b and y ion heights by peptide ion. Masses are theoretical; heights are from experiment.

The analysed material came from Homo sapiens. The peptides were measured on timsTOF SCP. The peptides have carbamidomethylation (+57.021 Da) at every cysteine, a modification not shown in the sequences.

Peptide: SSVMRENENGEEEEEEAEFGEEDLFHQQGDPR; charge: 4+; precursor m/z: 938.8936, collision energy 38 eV
272.172	60	y2
405.180	66	b4
419.202	42	y7++
444.220	52	y4
524.230	75	b9++
549.278	93	y9++
552.741	59	b10++
561.281	59	b5
572.279	38	y5
617.262	49	b11++
671.313	34	y11++
681.783	48	b12++
690.324	32	b6
700.337	41	y6
735.834	67	y12++
746.304	66	b13++
764.345	81	y13++
804.367	49	b7
810.826	100	b14++
837.396	38	y7
837.879	73	y14++
875.347	35	b15++
902.400	39	y15++
933.409	36	b8
937.919	68	y16++
939.868	98	b16++
975.387	80	b17++
1002.440	71	y17++
1039.908	53	b18++
1047.452	24	b9
1066.961	71	y18++
1104.474	34	b10
1113.442	74	b19++
1131.483	80	y19++
1141.953	64	b20++
1196.004	69	y20++
1233.516	28	b11
1353.557	46	y23++
1491.602	29	b13

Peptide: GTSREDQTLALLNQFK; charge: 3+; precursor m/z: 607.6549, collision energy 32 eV
536.283	83	y4
646.279	70	b6
649.367	100	y5
762.451	39	y6
774.338	44	b7
833.488	56	y7
875.385	51	b8
946.572	45	y8

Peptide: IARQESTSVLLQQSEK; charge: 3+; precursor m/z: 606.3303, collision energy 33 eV
299.669	53	b5++
341.230	25	b3
343.185	53	b6++
363.187	69	y3
366.698	57	y6++
393.709	19	b7++
469.288	29	b4
486.759	27	b9++
491.246	49	y4
543.301	100	b10++
598.331	47	b5
599.843	60	b11++
610.330	52	y11++
619.305	71	y5
685.363	43	b6
732.389	85	y6
786.410	46	b7
845.473	59	y7
852.450	30	y15++
873.442	34	b8
944.541	23	y8
972.511	52	b9
1031.573	32	y9
1085.595	9	b10

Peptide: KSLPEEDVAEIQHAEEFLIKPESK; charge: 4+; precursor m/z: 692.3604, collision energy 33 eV
329.218	58	b3
351.213	100	y6++
363.187	32	y3
407.755	80	y7++
460.240	37	y4
485.248	100	b9++
588.335	28	y5
645.851	72	y11++
701.419	55	y6
714.380	88	y12++
778.409	70	y13++
799.383	21	b7
834.951	46	y14++
838.910	75	b15++
898.452	38	b8
899.473	56	y15++
903.431	54	b16++
934.991	63	y16++
961.572	17	y8
969.489	59	b9
976.965	37	b17++
1033.507	62	b18++
1098.531	6	b10
1339.674	33	b12
1427.753	27	y12

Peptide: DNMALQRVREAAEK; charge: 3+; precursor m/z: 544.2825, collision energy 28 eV
230.077	65	b2
545.239	87	b5
547.272	77	y5
600.346	67	y10++
607.309	16	b10++
635.865	78	y11++
678.346	81	b12++
701.385	60	y12++
703.373	60	y6
742.867	100	b13++
758.407	85	y13++

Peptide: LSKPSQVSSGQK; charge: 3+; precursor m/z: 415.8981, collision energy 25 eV
329.218	100	b3
332.193	55	y3
419.225	66	y4
459.238	68	y9++
506.257	52	y5
550.291	73	b11++
566.801	94	y11++
605.325	65	y6
641.362	73	b6
733.384	43	y7
820.416	78	y8
917.469	34	y9

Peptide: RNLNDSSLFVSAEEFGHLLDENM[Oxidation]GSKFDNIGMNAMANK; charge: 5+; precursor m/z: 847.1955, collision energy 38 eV
384.235	72	b3
524.265	100	b9++
613.305	36	b5
648.313	69	y6
700.337	30	b6
787.369	37	b7
900.453	89	b8
929.916	46	y17++
1047.522	63	b9

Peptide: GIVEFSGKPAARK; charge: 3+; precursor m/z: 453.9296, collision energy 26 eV
270.181	3	b3
271.674	11	y5++
303.214	7	y2
364.232	12	y7++
374.251	7	y3
399.224	6	b4
407.748	23	y8++
445.288	10	y4
481.283	45	y9++
542.341	100	y5
545.804	69	y10++
546.292	45	b5
595.338	84	y11++
651.880	5	y12++
670.436	8	y6
727.457	11	y7
814.489	29	y8
961.558	15	y9
1090.600	4	y10

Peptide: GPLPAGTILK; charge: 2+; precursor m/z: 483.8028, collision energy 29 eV
268.166	56	b3
365.218	42	b4
373.281	76	y3
474.329	24	y4
531.350	54	y5
594.325	43	b7
602.387	57	y6
699.440	100	y7
812.524	45	y8

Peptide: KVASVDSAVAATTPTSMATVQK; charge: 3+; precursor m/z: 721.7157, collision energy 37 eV
429.240	69	b9++
475.287	100	y4
532.276	50	y10++
677.365	61	y6
687.367	75	b7
758.404	44	b8
764.397	79	y7
857.473	47	b9
928.510	56	b10
962.498	22	y9
999.547	74	b11
1100.595	59	b12